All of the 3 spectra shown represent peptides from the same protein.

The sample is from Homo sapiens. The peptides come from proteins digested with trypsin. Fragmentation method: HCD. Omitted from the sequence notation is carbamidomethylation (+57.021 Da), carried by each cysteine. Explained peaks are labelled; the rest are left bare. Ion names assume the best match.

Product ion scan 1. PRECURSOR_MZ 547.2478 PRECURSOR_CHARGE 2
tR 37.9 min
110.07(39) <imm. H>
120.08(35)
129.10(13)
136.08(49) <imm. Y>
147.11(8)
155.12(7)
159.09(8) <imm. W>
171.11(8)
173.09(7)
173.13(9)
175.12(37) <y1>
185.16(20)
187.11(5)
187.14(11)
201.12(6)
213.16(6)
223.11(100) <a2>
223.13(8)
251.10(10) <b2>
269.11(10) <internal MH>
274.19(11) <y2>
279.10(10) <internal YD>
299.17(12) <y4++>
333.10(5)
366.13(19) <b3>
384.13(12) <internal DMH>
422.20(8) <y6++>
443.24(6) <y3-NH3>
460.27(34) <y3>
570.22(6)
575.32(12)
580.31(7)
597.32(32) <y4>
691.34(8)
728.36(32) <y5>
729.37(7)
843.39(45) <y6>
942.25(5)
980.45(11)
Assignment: SYDMHWVR
Match confidence: very strong, 99%

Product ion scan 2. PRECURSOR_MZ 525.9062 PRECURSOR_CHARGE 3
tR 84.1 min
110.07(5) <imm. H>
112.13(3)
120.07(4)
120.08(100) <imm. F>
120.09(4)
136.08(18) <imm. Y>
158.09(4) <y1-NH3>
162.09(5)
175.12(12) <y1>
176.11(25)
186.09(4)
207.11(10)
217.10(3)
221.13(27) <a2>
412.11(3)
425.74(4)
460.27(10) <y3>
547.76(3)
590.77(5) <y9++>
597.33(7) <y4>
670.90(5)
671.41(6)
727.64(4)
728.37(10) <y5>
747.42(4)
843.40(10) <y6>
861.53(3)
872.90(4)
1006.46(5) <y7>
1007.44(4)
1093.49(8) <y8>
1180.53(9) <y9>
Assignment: FTFSSYDMHWVR
Match confidence: very strong, 99%

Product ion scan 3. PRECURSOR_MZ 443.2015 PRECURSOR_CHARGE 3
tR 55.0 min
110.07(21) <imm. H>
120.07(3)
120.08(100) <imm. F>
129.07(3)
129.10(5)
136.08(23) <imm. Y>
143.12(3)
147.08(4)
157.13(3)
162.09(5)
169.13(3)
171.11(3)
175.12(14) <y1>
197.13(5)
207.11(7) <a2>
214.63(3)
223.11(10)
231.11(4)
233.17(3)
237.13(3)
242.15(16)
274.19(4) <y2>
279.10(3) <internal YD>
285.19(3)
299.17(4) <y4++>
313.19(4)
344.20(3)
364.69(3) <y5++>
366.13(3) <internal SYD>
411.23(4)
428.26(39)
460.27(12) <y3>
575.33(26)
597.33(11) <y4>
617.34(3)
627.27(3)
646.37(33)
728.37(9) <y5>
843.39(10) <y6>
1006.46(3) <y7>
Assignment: FSSYDMHWVR
Match confidence: very strong, 99%

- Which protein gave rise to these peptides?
  Immunoglobulin heavy variable 3-13 (IGHV3-13, P01766).

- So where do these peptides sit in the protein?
  FTFSSYDMHWVR (46-57), FSSYDMHWVR (48-57), SYDMHWVR (50-57).

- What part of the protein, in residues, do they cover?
  10%, that is 12 of 116 residues.